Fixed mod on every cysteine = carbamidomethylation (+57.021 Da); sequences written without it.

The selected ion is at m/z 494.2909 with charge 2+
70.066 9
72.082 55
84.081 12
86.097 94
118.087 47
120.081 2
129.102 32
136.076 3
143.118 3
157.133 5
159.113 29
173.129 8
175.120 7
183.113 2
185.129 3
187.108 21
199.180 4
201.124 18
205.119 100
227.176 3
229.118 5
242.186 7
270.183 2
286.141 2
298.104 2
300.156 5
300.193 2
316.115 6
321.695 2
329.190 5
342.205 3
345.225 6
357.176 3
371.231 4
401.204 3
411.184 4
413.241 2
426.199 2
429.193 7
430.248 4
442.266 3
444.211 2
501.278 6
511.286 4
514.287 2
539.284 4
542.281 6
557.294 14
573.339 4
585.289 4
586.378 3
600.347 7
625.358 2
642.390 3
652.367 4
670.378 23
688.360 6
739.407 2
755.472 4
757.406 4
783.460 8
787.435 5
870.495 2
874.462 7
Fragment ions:
y1 +V 118.087
y2 +S 205.119
b2 +LK 242.186
b3 +E 371.231
b4 +A 442.266
b5 +D 557.294
b6 +L 670.378
b7 +L 783.460
b8 +S 870.495
y2-H2O 187.108
y3-H2O 300.193
b5-H2O 539.284
b6-H2O 652.367
a7 755.472
int. LL-CO 199.180
int. LL 227.176
int. DL 229.118
int. EAD-H2O 298.104
int. ADL 300.156
int. EAD 316.115
int. DLL 342.205
int. ADLL 413.241
int. KEAD 444.211
imm(V) 72.082
imm(K-NH3) 84.081
imm(L/I) 86.097
Peptide candidates:
* LKEADLLSV | 99%
Error: +2.5 ppm
Cleavages seen: 7 of 8
Species: Frankia alni
Observed mass: 986.567 Da
Looks chimeric with: ISVDLDGLR [z=2] - y1 175.120, b2 201.124, y3 345.225, y5 573.339, y6 688.360, y7 787.435, y8 874.462

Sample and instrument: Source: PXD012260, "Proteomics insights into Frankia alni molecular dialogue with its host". Source organism: Frankia alni ACN14a. The sample: strain: ACN14a. Protease used: trypsin. Spectra were acquired on Q Exactive.